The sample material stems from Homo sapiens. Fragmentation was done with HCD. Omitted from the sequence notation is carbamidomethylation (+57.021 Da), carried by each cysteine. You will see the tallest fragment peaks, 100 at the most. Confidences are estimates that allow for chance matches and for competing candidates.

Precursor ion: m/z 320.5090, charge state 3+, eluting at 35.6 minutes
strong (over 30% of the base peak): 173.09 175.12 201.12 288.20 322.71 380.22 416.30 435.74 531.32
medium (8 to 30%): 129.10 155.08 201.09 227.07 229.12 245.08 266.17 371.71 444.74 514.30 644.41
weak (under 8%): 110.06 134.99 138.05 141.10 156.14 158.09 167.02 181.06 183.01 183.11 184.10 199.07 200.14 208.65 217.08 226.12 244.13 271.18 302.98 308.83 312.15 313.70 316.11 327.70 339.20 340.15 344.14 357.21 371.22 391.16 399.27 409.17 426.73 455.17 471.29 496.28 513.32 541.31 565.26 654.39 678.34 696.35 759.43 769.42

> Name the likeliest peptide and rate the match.
AEDLDKLR
Reliability: 99%
Competing matches: none

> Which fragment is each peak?
y(1) +R = 175.12, y(2) +L = 288.20, y(3) +K = 416.30, y(3)++ = 208.65, y(4) +D = 531.32, y(4)++ = 266.17, y(5) +L = 644.41, y(5)++ = 322.71, y(6) +D = 759.43, y(6)++ = 380.22, y(7)++ +E = 444.74, b(2) +AE = 201.09, b(3) +D = 316.11, y(1)-NH3 = 158.09, y(2)-NH3 = 271.18, y(3)-NH3 = 399.27, y(3)-NH3++ = 200.14, y(4)-H2O = 513.32, y(4)-NH3 = 514.30, y(5)-H2O++ = 313.70, y(6)-H2O++ = 371.22, y(6)-NH3++ = 371.71, y(7)-H2O++ = 435.74, a(2) = 173.09, DL-CO internal = 201.12, ED-CO internal = 217.08, ED-H2O internal = 227.07, DL internal = 229.12, DK internal = 244.13, ED internal = 245.08, DLD internal = 344.14, LDK internal = 357.21

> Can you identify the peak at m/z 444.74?
Peak m/z 444.74 -> y(7)++: the last 7 residues (EDLDKLR), charge 2+.

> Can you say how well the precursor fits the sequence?
Referenced to the computed m/z of 320.5101, the error is -3.3 ppm.

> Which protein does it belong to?
Glutathione S-transferase A1 (GSTA1, P08263), residues 38 to 45 (other genes whose proteins hold it: 2).